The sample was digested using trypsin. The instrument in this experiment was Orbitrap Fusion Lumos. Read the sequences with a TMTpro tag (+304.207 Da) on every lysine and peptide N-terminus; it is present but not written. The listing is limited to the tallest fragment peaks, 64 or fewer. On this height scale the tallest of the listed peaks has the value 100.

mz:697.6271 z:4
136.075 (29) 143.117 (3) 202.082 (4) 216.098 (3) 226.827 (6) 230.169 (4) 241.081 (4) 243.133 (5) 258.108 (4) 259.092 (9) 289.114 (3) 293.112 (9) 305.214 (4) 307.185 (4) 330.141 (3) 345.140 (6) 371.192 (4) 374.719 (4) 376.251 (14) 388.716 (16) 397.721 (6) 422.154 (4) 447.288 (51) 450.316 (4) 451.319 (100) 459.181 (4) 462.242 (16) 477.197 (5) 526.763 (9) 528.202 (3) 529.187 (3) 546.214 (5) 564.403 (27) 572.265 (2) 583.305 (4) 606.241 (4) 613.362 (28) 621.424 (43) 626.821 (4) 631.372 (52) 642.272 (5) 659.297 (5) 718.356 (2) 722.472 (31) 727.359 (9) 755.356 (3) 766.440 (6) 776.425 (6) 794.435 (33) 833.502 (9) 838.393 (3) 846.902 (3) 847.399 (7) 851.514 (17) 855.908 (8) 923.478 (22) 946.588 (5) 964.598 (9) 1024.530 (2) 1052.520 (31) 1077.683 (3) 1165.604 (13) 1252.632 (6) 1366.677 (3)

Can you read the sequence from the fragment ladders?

Converting the precursor at m/z 697.6271 (4+) to neutral mass gives 2786.479 Da.

In the y series, reading runs from the C-terminus and begins at water plus a proton (19.018):
y1 451.319: +432.301 = K(+304.21)
y2 564.403: +113.084 = L/I
y3 621.424: +57.021 = G
y4 722.472: +101.048 = T
y5 851.514: +129.042 = E
y6 964.598: +113.084 = L/I
y7 1077.683: +113.085 = L/I
Gap between the last y ion and the whole peptide (MH+): 1709.80 = an open gap

Take a proton (1.007) as the start and read the b series from the N-terminus:
b1 376.251: +375.244 = A with the terminal +304.21
b2 447.288: +71.037 = A
b4 631.372: +184.084 = a gap that could be P + S
b5 794.435: +163.063 = Y
b6 923.478: +129.043 = E
b7 1052.520: +129.042 = E
b8 1165.604: +113.084 = L/I
b9 1252.632: +87.028 = S
b10 1366.677: +114.045 = N

The complement of y 1077.683 lies 344.13 from b 1366.677: an open gap

So far the sequence reads AA{184.084}YEELSN{344.13}LLETGLK, with masses in place of the unread parts. L stands for leucine or isoleucine, which have the same mass.

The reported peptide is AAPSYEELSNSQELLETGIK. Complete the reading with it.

184.084: PS, 184.085 by calculation
344.13: SQE, 344.133 by calculation
The whole peptide comes to 2786.484 Da, against 2786.479 measured.

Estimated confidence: very strong, 99%
Marked peaks: 451.319 is y1, 631.372 is b4, 447.288 is b2, 621.424 is y3, 794.435 is b5, 1052.520 is b7, 722.472 is y4, 136.075 is imm Y, 613.362 is b4-18, 564.403 is y2, 923.478 is b6, 851.514 is y5, 376.251 is b1, 1165.604 is b8, 833.502 is y5-18, 259.092 is int. EE, 964.598 is y6, 293.112 is int. YE, 766.440 is a5, 776.425 is b5-18, 345.140 is int. SQE, 1252.632 is b9, 243.133 is int. EL, 946.588 is y6-18, 477.197 is int. PSYE, 258.108 is int. QE, 422.154 is int. YEE, 459.181 is int. NSQE, 241.081 is int. EE-18, 202.082 is int. SN, 371.192 is int. QEL, 606.241 is int. PSYEE, 305.214 is tag ion, 1366.677 is b10, 216.098 is int. SQ, 330.141 is int. NSQ, 1077.683 is y7, 289.114 is int. SNS, 1024.530 is a7